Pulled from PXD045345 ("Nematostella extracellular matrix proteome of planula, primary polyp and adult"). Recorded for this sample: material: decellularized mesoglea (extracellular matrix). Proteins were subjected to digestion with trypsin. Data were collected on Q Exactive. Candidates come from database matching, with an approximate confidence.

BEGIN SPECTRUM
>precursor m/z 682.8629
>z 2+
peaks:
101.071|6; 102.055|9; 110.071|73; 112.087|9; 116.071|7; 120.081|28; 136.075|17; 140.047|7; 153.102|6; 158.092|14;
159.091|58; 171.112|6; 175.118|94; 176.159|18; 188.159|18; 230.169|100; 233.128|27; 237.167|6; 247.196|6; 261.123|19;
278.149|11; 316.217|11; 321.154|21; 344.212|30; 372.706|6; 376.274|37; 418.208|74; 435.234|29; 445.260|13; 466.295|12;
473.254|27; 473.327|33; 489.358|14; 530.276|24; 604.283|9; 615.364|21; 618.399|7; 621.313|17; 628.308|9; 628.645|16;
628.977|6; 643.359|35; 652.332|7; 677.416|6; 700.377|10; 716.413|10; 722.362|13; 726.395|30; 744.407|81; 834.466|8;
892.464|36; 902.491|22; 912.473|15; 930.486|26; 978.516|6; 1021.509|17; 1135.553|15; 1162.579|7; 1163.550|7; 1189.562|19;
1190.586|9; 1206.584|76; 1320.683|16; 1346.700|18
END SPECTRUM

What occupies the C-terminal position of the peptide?
R (arginine).

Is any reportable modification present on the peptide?
Yes, specifically a TMT 6/10/11-plex tag on the N-terminus.

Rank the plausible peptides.
#1 [TMT6plex]-NEGLTWPYR (99%)

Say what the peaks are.
| m/z | ion |
|---|---|
| 102.055 | imm E |
| 112.087 | imm R-NH3 |
| 136.075 | imm Y |
| 158.092 | y1-NH3+ |
| 159.091 | imm W |
| 171.112 | int. GL |
| 175.118 | y1+ |
| 230.169 | whole tag |
| 233.128 | int. PY-CO |
| 261.123 | int. PY |
| 316.217 | a1+ |
| 321.154 | y2-NH3+ |
| 344.212 | b1+ |
| 418.208 | y3-NH3+ |
| 435.234 | y3+ |
| 445.260 | a2+ |
| 473.254 | b2+ |
| 530.276 | b3+ |
| 604.283 | y4-NH3+ |
| 615.364 | a4+ |
| 621.313 | y4+ |
| 643.359 | b4+ |
| 716.413 | a5+ |
| 722.362 | y5+ |
| 726.395 | b5-H2O+ |
| 744.407 | b5+ |
| 892.464 | y7+ |
| 902.491 | a6+ |
| 912.473 | b6-H2O+ |
| 930.486 | b6+ |
| 1021.509 | y8+ |

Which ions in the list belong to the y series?
y1, y3, y4, y5, y7 and y8.

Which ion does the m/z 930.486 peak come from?
m/z 930.486: b6+, the first 6 residues (NEGLTW), charge 1+.

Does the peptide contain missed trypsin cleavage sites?
No missed sites.